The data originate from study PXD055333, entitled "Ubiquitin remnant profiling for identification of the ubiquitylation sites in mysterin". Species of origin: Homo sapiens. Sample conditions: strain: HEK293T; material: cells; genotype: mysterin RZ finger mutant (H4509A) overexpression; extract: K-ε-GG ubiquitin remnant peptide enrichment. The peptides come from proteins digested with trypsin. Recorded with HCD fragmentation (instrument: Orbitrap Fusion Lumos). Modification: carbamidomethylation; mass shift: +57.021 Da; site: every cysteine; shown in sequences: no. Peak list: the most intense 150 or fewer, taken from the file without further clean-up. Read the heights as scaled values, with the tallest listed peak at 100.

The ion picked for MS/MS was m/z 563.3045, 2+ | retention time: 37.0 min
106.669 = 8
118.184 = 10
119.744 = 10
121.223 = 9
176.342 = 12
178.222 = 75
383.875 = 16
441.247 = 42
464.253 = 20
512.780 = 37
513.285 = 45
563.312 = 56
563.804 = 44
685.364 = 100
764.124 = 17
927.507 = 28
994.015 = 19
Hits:
* TPK[+114.0429]PGELGGR - 90%
Elemental formula: C47H80N16O16; Backbone bonds with an ion: 3 of 9; Source protein: Peptide-N(4)-(N-acetyl-beta-glucosaminyl)asparagine amidase (NGLY1, Q96IV0); Residues: 449-458; Organism: Homo sapiens; Observed mass: 1124.594 Da
Fragment assignments: 685.364 -> y7, 513.285 -> y5-H2O, 441.247 -> b3, 512.780 -> y9++, 927.507 -> y8, 464.253 -> y8++